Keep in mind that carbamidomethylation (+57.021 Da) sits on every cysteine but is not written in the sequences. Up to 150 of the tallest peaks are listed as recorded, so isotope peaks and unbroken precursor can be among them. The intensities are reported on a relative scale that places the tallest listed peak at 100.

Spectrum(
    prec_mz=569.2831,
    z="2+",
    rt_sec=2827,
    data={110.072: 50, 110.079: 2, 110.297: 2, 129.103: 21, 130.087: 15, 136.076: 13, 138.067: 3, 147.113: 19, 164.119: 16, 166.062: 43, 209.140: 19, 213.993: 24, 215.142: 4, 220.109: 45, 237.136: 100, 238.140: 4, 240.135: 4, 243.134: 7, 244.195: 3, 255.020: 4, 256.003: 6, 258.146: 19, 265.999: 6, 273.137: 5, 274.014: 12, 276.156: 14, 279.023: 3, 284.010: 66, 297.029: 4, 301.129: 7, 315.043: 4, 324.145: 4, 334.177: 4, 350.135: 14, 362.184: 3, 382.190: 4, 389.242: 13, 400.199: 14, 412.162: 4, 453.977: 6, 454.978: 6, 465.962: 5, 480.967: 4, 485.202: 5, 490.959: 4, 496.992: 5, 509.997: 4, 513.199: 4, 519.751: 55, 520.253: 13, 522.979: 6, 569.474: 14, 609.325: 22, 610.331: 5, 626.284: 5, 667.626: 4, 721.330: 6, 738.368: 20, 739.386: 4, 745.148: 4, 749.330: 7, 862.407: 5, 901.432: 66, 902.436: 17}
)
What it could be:
1. VHYEGYLEK | near certain, 99%
Modifications: none; Elemental formula: C53H76N12O16; Calculated monoisotopic mass: 1136.5502 Da; Precursor mass error: +1.2 ppm; Organism: Homo sapiens
Ion assignments: 237.14 b2+, 901.43 y7+, 519.75 y8++, 110.07 immonium H, 609.33 y5+, 129.10 y1-H2O+, 738.37 y6+, 209.14 a2+, 258.15 y2-H2O+, 147.11 y1+, 902.44 y7+ iso1, 130.09 y1-NH3+, 276.16 y2+, 400.20 b3+, 350.14 int YEG, 520.25 y8++ iso1, 136.08 immonium Y, 389.24 y3+, 749.33 b6+, 301.13 int HY, 243.13 int LE, 721.33 a6+, 610.33 y5+ iso1, 862.41 b7+, 273.14 int HY-CO, 215.14 int LE-CO, 334.18 int GYL, 382.19 b3-H2O+, 513.20 int YEGY, 238.14 b2+ iso1

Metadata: organism=Homo sapiens. Peptide fragmentation: HCD.